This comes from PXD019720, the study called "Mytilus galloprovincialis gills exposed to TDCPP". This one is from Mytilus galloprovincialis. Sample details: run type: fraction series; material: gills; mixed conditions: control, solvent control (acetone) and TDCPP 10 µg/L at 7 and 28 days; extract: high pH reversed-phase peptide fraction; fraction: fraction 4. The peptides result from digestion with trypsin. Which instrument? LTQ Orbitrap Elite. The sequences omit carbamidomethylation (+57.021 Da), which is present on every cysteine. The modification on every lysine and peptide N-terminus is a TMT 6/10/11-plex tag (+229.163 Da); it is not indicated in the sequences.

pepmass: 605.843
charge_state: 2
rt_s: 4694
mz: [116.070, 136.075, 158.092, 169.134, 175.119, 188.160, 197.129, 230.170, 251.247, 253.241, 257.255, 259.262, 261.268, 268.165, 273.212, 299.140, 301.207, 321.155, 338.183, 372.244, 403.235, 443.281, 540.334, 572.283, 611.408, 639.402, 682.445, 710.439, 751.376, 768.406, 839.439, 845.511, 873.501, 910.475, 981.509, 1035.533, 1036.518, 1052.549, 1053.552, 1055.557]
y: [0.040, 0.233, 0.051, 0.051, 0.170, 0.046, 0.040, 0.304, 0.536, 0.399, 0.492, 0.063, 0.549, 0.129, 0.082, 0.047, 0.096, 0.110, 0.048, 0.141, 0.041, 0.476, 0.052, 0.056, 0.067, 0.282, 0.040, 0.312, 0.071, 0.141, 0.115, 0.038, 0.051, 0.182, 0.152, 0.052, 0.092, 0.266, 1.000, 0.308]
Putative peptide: AAAPVAYYR - 99%
Mods: only the fixed ones | Chemical formula: C54[13C]4H88N13[15N]O14 | Calculated mass: 1209.6709 Da | Intensity explained: 44% | Bonds covered: 8 of 8 | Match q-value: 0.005 | Source protein: Collagen, type IV, alpha (MGAL_10B056450, A0A8B6EZ83) | Residues: 72-80 | Precursor neutral mass: 1209.671 Da | Stretches of unproven order: none
Annotation: 136.08 [Y immonium]; 158.09 [y1-NH3]; 175.12 [y1]; 230.17 [whole tag]; 268.17 [internal-APV]; 273.21 [a1]; 301.21 [b1]; 321.16 [y2-NH3]; 338.18 [y2]; 372.24 [b2]; 443.28 [b3]; 540.33 [b4]; 572.28 [y4]; 611.41 [a5]; 639.40 [b5]; 682.45 [a6]; 710.44 [b6]; 751.38 [y6-NH3]; 768.41 [y6]; 839.44 [y7]; 845.51 [a7]; 873.50 [b7]; 910.48 [y8]